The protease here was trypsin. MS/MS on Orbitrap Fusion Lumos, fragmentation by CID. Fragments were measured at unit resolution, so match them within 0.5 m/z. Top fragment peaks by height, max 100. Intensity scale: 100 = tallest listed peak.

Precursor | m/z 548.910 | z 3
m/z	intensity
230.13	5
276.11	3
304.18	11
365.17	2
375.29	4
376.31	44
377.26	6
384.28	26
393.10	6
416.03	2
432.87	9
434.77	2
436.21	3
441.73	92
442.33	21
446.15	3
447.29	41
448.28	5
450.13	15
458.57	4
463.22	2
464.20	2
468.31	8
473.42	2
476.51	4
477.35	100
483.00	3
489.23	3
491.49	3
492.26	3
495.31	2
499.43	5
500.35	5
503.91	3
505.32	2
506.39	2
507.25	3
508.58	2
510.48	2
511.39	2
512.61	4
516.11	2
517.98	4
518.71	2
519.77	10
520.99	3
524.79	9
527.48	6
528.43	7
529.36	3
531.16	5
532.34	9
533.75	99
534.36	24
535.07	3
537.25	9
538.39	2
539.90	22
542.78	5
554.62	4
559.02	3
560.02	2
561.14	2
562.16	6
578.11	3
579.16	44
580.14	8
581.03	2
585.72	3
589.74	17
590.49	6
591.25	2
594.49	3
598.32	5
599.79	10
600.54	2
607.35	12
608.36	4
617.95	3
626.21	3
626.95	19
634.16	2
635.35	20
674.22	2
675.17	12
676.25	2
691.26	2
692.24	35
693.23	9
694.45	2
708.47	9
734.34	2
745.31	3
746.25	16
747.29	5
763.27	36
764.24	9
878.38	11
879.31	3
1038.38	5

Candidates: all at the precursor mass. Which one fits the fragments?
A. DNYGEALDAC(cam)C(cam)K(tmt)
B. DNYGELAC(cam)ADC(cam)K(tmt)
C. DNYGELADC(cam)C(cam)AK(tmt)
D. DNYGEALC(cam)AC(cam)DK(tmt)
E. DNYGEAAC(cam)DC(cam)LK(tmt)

C, sequence DNYGELADC(cam)C(cam)AK(tmt).

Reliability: 99%
Peak identities:
y1 376.31
y2 447.29
y3 607.35
y3^2 304.18
y4^2 384.28
y5^2 441.73
y6^2 477.35
y7^2 533.75
y8^2 598.32
y9^2 626.95
y10^2 708.47
b2 230.13
b3 393.10
b4 450.13
b5 579.16
b6 692.24
b7 763.27
b8 878.38
b9 1038.38
b9^2 519.77
b10^2 599.79
b11^2 635.35
y6-H2O^2 468.31
y7-H2O^2 524.79
b5-NH3 562.16
b7-H2O 745.31
b7-NH3 746.25
y8-NH3^2 or y8-H2O^2 589.74
y1+i 377.26
y2+i 448.28
b5+i 580.14
y3+i 608.36
b6+i 693.23
b7-NH3+i 747.29
b7+i 764.24
b8+i 879.31